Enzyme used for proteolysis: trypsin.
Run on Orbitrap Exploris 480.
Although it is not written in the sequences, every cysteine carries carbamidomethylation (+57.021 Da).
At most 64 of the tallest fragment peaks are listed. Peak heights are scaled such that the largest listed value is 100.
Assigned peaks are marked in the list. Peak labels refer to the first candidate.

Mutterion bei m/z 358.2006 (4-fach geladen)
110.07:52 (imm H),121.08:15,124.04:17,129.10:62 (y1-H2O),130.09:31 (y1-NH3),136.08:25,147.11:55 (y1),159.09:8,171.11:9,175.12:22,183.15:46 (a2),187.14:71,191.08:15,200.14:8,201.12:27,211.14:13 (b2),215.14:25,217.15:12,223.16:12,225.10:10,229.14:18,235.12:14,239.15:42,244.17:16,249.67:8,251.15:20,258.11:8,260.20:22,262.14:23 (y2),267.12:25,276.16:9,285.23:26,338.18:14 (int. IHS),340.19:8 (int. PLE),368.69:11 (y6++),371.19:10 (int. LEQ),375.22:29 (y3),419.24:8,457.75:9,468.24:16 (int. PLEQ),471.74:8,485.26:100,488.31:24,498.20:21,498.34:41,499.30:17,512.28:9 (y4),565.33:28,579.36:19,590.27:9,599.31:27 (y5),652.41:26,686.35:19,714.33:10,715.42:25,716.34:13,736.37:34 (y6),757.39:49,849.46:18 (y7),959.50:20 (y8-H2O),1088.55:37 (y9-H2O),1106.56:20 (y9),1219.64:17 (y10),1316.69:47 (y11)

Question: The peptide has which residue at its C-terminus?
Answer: Lysine, symbol K.

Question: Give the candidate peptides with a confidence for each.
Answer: IPLEQIHSHLDK (prob. 99%)

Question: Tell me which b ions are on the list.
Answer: b2.

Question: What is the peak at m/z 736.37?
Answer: Identity of m/z 736.37: y6 - the last 6 residues (HSHLDK), charge 1+.

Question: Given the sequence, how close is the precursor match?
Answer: Computed m/z 358.2004, giving +0.5 ppm error.